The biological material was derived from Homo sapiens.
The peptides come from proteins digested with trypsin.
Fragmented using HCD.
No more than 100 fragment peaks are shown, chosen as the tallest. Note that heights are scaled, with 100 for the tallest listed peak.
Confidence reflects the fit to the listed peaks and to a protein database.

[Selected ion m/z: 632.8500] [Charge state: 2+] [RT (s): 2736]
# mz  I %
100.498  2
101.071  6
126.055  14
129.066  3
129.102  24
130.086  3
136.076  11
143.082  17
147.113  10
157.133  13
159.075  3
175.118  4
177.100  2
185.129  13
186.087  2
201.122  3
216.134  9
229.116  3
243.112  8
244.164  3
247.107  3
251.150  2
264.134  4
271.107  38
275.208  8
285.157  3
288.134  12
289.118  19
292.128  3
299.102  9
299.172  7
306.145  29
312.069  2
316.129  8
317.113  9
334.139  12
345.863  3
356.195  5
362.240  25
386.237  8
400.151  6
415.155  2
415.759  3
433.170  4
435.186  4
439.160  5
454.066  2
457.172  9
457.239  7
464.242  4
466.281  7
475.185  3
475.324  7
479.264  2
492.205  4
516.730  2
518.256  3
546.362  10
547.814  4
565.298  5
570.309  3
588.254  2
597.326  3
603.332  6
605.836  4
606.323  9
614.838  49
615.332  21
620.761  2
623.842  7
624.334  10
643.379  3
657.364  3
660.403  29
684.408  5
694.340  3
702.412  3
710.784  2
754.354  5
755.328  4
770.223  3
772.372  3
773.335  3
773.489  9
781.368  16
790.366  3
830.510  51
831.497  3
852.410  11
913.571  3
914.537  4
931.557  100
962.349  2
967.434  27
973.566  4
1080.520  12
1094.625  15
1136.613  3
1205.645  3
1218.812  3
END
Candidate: [Acetyl]-QYTGINAISKK, probability 99%
Share of listed intensity explained: 54%
Backbone bonds with an ion: 10 of 10
Organism: Homo sapiens
Order taken from the database: none
Peak assignments:
y1: 147.113
y2: 275.208
y3: 362.240
y4: 475.324
y5: 546.362
y6: 660.403
y7: 773.489
y8: 830.510
y8(2+): 415.759
y9: 931.557
y9(2+): 466.281
y10: 1094.625
y10(2+): 547.814
b2: 334.139
b3: 435.186
b4: 492.205
b7: 790.366
y1-H2O: 129.102
y1-NH3: 130.086
y6-NH3: 643.379
y9-NH3: 914.537
b2-H2O: 316.129
b2-NH3: 317.113
b4-NH3: 475.185
a1: 143.082
a2: 306.145
prec-H2O(2+): 623.842
prec-NH3(2+): 624.334
AI-CO internal: 157.133
TG internal: 159.075
AI internal: 185.129
NA internal: 186.087
IS internal: 201.122
SK internal: 216.134
GIN internal: 285.157
INA internal: 299.172
GINA internal: 356.195
imm(Q): 101.071
imm(Y): 136.076